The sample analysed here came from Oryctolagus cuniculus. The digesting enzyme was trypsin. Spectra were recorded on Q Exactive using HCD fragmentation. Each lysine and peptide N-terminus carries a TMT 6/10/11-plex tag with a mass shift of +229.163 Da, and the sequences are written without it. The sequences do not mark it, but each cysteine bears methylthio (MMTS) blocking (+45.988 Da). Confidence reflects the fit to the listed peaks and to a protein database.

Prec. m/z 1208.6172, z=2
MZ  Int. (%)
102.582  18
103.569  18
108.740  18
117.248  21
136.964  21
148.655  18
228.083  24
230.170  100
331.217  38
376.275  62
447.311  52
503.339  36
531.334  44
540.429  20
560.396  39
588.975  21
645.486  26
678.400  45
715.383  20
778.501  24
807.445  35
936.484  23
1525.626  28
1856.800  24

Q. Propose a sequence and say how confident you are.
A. TSLFEEDDEDDLFAIAK
ID confidence: 0.99

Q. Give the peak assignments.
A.
tag ion	230.17
b1	331.22
y1	376.28
y2	447.31
a3	503.34
b3	531.33
y3	560.40
b4	678.40
y5	778.50
b5	807.45
b6	936.48
b11	1525.63

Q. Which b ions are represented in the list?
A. b1, b3, b4, b5, b6 and b11.

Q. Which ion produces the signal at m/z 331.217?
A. m/z 331.217 is b1: the first residue (T), charge 1+.

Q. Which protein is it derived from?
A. FAM21/CAPZIP domain-containing protein (LOC100343496, U3KM44), residues 631 to 647.

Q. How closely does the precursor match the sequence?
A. Referenced to the computed m/z of 1208.6122, the error is +4.1 ppm.